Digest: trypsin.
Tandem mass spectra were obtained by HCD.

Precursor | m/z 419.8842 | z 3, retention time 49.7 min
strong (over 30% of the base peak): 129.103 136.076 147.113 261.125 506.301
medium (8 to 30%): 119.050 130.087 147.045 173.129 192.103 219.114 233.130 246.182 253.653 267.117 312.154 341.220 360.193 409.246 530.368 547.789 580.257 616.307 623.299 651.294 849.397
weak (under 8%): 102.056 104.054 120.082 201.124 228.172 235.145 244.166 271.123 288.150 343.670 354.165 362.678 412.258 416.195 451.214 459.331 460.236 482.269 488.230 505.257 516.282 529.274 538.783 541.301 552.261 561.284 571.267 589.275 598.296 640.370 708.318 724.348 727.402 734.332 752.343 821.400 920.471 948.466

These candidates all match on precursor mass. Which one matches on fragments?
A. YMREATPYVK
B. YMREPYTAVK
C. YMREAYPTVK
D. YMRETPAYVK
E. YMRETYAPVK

YMREATPYVK, choice A.

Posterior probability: 0.99
Fragment matches:
147.113: y1
246.182: y2
409.246: y3
506.301: y4
253.653: y4++
482.269: y8++
547.789: y9++
451.214: b3
580.257: b4
651.294: b5
752.343: b6
849.397: b7
129.103: y1-H2O
130.087: y1-NH3
228.172: y2-H2O
538.783: y9-H2O++
734.332: b6-H2O
416.195: b7-H2O++
267.117: a2
552.261: a4
623.299: a5
724.348: a6
821.400: a7
233.130: internal-PY-CO
261.125: internal-PY
288.150: internal-MR
360.193: internal-PYV
488.230: internal-MREA
102.056: E immonium
104.054: M immonium
136.076: Y immonium